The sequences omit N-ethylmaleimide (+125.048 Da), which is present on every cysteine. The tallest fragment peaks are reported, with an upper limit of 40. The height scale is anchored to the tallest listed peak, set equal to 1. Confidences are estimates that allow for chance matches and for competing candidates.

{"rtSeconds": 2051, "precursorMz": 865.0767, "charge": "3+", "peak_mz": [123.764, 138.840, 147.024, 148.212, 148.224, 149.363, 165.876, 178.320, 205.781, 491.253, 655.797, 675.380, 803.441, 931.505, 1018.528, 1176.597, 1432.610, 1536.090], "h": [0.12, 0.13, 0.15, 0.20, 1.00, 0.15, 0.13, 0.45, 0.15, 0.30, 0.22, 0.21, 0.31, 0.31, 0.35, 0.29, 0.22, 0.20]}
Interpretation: DPPQAHSPSPSASSASASQQAIASSAR
Reliability: 0.60
Also possible: none
Precursor neutral mass: 2592.208 Da
Ion assignments:
1018.528	y10
931.505	y9
803.441	y8
491.253	y5
1176.597	y12
675.380	y7

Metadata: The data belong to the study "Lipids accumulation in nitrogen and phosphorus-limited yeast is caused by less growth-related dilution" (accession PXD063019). Organisms in this study: Yarrowia lipolytica and Rhodotorula toruloides. Recorded for this sample: strain: IFO0880; material: cells; method: label-free data-dependent acquisition, Orbitrap Fusion Lumos. The proteins were cleaved with trypsin. Fragmentation = HCD.